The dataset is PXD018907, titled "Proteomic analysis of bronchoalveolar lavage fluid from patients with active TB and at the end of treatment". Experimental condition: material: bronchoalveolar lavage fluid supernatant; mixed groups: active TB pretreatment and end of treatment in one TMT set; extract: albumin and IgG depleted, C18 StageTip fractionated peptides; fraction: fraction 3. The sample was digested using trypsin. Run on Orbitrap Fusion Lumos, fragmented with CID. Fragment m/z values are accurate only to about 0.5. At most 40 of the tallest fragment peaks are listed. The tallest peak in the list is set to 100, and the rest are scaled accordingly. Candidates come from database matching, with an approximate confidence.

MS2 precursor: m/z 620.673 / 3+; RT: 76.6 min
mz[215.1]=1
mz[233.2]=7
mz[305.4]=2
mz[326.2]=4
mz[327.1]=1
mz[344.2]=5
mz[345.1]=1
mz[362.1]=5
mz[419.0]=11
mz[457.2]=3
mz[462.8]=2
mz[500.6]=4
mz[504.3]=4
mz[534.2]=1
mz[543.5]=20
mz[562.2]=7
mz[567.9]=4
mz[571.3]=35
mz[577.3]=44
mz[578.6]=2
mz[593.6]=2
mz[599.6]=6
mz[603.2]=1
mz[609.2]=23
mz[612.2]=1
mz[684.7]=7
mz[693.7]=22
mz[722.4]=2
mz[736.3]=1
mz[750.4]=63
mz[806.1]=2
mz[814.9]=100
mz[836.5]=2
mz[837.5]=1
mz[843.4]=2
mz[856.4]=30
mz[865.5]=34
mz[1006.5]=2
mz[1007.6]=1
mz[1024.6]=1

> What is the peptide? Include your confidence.
(+229.16)-HLEINPDHSIIETL (confident, 99%)

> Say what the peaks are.
233.2	y2
344.2	y3-H2O
362.1	y3
419.0	b5++ or b9-H2O+++
457.2	y4-H2O
543.5	b12+++
577.3	b13+++
593.6	b8++
609.2	b3
693.7	b10++
750.4	b11++
814.9	b12++
856.4	b13-NH3++ or b13-H2O++
865.5	b13++

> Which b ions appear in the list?
b3, b8, b10, b11, b12 and b13.

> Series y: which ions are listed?
y2 and y3.

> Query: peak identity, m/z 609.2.
The ion b3 gives the peak at m/z 609.2; it corresponds to the first 3 residues (HLE), charge 1+.